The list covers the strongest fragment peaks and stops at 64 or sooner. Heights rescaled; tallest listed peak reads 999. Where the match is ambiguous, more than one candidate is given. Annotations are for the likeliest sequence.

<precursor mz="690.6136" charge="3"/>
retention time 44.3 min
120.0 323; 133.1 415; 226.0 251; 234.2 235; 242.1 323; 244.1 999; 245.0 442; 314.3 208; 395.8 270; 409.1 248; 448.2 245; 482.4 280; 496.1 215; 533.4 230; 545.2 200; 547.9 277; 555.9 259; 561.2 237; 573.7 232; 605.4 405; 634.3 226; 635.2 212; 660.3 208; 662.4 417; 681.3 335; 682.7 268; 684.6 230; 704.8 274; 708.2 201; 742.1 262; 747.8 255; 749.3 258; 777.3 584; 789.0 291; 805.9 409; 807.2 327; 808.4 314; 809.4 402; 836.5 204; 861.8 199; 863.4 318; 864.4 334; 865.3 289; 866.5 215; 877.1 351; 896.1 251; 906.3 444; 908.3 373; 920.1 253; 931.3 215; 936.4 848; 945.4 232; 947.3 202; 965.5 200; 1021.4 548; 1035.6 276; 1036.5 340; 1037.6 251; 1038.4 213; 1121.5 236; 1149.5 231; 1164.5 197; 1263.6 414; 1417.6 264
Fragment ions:
- 244.1: y2 +PK
- 533.4: y5 +SAM
- 662.4: y6 +E
- 777.3: y7 +D
- 906.3: y8 +E
- 1263.6: y11 +EVE
- 682.7: y12²⁺ +T
- 409.1: b3 +C[Carbamidomethyl]TF
- 807.2: b6 +C[Carbamidomethyl]HT
- 936.4: b7 +E
- 1164.5: b9 +VE
- 704.8: b11²⁺ +ED
- 896.1: y15-H2O²⁺
- 573.7: b9-H2O²⁺
- 133.1: a1
- 234.2: a2
- 1035.6: y9 or b8
- 684.6: precursor-H2O³⁺
- 120.0: imm(F)
Ranked matches: {"C[Carbamidomethyl]TFC[Carbamidomethyl]HTEVEEDESAMPK": "99%"}
Calculated monoisotopic mass: 2068.8176 Da | Precursor mass error: +0.6 ppm | Intensity explained: 37% | Bonds covered: 9 of 16 | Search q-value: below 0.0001 | Protein: General transcription factor IIE subunit 1 (GTF2E1, P29083) | Protein positions: 154-170 | Species: Homo sapiens | Observed mass: 2068.819 Da | Order not fixed by the main ion series: C1-F3, C4-H5, V8-E9, S13-M15, P16-K17

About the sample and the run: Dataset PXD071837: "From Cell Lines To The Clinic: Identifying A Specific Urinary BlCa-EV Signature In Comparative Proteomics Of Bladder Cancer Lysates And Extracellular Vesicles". The sample was obtained from Homo sapiens. Protein digestion was performed with trypsin. Instrument used: Orbitrap Eclipse. Fragmentation used: HCD. The fragment scans are low resolution (about ±0.5 m/z).